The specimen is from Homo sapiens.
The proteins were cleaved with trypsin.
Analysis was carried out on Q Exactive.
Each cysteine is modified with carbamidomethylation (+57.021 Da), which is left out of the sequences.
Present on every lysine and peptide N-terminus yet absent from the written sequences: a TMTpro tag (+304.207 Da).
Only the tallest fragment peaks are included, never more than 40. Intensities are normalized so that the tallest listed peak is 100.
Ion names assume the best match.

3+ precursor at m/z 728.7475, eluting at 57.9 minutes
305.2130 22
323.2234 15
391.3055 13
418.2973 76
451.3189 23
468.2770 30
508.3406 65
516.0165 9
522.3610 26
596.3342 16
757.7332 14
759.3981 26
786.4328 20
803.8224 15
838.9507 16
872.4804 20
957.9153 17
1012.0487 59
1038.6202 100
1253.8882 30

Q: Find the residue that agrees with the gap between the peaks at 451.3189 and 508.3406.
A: The gap comes to 57.0217. The residue that fits is glycine (G), residue mass 57.0215.

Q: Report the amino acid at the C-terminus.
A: Lysine [K].

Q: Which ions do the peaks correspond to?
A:
whole tag	305.2130
y1	451.3189
b1	468.2770
y2	508.3406
b2	596.3342
b3	759.3981
y4	786.4328
b11²⁺	838.9507
b4	872.4804

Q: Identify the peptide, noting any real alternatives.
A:
  YQYLLTGRVYDGK (confidence 99%)

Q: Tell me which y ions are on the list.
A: y1, y2 and y4.

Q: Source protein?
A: Metalloproteinase inhibitor 3 (TIMP3, P35625), residues 100 to 112.

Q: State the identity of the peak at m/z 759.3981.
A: You are looking at b3 at m/z 759.3981, which corresponds to the first 3 residues (YQY), charge 1+.

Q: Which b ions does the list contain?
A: b1, b2, b3, b4 and b11.